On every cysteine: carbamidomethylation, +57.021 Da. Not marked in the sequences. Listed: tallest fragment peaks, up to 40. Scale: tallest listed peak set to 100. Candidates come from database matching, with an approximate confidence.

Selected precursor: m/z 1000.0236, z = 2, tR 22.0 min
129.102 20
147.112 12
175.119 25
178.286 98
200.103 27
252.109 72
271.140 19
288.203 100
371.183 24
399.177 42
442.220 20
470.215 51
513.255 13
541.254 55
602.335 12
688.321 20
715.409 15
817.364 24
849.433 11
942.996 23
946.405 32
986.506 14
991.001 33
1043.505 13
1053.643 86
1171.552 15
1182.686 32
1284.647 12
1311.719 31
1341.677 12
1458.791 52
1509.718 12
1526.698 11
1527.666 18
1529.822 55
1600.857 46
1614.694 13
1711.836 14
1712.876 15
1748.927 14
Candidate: GGHFAAFEEPKLLAQDIR (prob. 99%)
Calculated mass: 1998.0323 Da; Precursor error: +0.2 ppm; Bonds covered: 13 of 17; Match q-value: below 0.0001; Precursor neutral mass: 1998.033 Da; Residues the ladder does not order: P10-K11, A14-D16
Annotated peaks:
129.102 20 ?
147.112 12 ?
175.119 25 y(1)
178.286 98 ?
200.103 27 AQ internal
252.109 72 b(3)
271.140 19 ?
288.203 100 y(2)
371.183 24 a(4)
399.177 42 b(4)
442.220 20 a(5)
470.215 51 b(5)
513.255 13 a(6)
541.254 55 b(6)
602.335 12 y(5)
688.321 20 b(7)
715.409 15 y(6)
817.364 24 b(8)
849.433 11 ?
942.996 23 y(16)++
946.405 32 b(9)
986.506 14 ?
991.001 33 ?
1043.505 13 ?
1053.643 86 y(9)
1171.552 15 b(11)
1182.686 32 y(10)
1284.647 12 b(12)
1311.719 31 y(11)
1341.677 12 ?
1458.791 52 y(12)
1509.718 12 ?
1526.698 11 ?
1527.666 18 ?
1529.822 55 y(13)
1600.857 46 y(14)
1614.694 13 ?
1711.836 14 b(16)
1712.876 15 ?
1748.927 14 ?

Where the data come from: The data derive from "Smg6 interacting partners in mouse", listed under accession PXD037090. The analysed material came from Mus musculus. The peptides result from digestion with trypsin. Fragmentation was carried out by HCD, with LTQ Orbitrap Elite as the instrument.